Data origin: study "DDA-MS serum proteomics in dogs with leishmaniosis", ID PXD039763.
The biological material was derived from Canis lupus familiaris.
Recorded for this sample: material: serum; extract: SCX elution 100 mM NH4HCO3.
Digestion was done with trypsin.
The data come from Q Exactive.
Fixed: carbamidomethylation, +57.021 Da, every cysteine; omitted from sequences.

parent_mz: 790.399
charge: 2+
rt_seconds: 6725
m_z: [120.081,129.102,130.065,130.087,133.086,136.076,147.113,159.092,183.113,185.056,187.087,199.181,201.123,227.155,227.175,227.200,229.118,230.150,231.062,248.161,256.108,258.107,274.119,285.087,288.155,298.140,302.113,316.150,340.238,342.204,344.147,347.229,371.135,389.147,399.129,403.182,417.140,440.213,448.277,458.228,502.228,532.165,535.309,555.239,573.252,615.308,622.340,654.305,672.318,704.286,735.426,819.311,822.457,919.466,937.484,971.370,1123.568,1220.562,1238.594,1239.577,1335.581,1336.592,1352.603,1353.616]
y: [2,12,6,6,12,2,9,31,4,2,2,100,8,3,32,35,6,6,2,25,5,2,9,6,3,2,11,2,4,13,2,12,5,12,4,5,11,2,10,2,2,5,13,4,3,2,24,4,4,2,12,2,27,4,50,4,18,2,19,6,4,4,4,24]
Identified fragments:
- y_1, 147.113
- y_2, 248.161
- y_3, 347.229
- y_4, 448.277
- y_5, 535.309
- y_6, 622.340
- y_7, 735.426
- y_8, 822.457
- y_9, 937.484
- y_10, 1123.568
- y_11, 1238.594
- y_12, 1353.616
- b_2, 227.175
- b_3, 342.204
- y_1-H2O, 129.102
- y_1-NH3, 130.087
- y_2-H2O, 230.150
- y_9-H2O, 919.466
- y_12-NH3, 1336.592
- a_2, 199.181
- internal SL-H2O, 183.113
- internal SL, 201.123
- internal LD, 229.118
- internal DN[Deamidated], 231.062
- internal N[Deamidated]W-CO, 274.119
- internal SLS, 288.155
- internal DSL-H2O, 298.140
- internal N[Deamidated]W, 302.113
- internal DSL, 316.150
- internal LDN[Deamidated], 344.147
- internal WDS-H2O, 371.135
- internal WDS, 389.147
- internal DSLS, 403.182
- internal DN[Deamidated]W, 417.140
- internal WDSL, 502.228
- internal DN[Deamidated]WD, 532.165
- imm W, 159.092
Putative IDs:
#1 LLDN[Deamidated]WDSLSSTVTK - 0.99
Modified residues: deamidation on N4; Matched intensity: 81%; Cleavages seen: 12 of 13; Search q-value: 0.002; From protein: Apolipoprotein A-I (APOA1, P02648)